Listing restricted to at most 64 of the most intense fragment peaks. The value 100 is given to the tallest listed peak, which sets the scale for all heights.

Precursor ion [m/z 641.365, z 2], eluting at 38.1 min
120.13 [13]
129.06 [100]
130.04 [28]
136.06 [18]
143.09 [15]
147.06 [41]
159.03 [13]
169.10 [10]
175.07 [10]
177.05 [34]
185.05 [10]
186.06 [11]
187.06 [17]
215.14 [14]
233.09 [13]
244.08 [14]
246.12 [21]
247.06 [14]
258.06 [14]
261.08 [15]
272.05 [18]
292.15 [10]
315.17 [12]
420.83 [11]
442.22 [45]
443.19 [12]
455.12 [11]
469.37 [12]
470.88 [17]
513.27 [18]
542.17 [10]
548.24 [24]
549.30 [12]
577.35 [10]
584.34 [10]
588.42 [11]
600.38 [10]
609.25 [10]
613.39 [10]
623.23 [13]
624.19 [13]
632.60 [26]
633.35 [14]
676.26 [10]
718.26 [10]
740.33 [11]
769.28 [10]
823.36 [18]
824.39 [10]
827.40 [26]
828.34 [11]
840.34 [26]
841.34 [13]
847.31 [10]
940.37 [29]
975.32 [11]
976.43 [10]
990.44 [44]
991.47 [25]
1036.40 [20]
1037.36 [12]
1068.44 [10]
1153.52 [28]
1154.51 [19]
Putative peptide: KYYSNLAPVVK (confidence 0.99)
Chemical formula: C61H96N14O16 | Calculated monoisotopic mass: 1280.7129 Da | Share of listed intensity explained: 51% | Protein match: Failed axon connections protein (A0A913XQ18) | Position in protein: 179-189 | Order not fixed by the main ion series: N5-L6, P8-V9
What each peak is: 147.06 is y(1)+, 246.12 is y(2)+, 442.22 is y(4)+, 513.27 is y(5)+, 740.33 is y(7)+, 827.40 is y(8)+, 990.44 is y(9)+, 1153.52 is y(10)+, 577.35 is y(10)++, 292.15 is b(2)+, 455.12 is b(3)+, 542.17 is b(4)+, 769.28 is b(6)+, 840.34 is b(7)+, 1036.40 is b(9)+, 129.06 is y(1)-H2O+, 823.36 is b(7)-NH3+, 136.06 is Imm-Y, 443.19 is y(4)+ iso1, 824.39 is b(7)-NH3+ iso1, 828.34 is y(8)+ iso1, 841.34 is b(7)+ iso1, 991.47 is y(9)+ iso1, 1037.36 is b(9)+ iso1, 1154.51 is y(10)+ iso1

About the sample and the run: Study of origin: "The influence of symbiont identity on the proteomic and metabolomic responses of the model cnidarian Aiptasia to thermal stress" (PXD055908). The origin of the sample is Exaiptasia diaphana. Sample conditions: material: host tissue fraction (symbionts removed). enzyme=trypsin. The measurements used Orbitrap Fusion Lumos as the mass spectrometer and HCD for fragmentation. Fragments were measured at unit resolution, so match them within 0.5 m/z.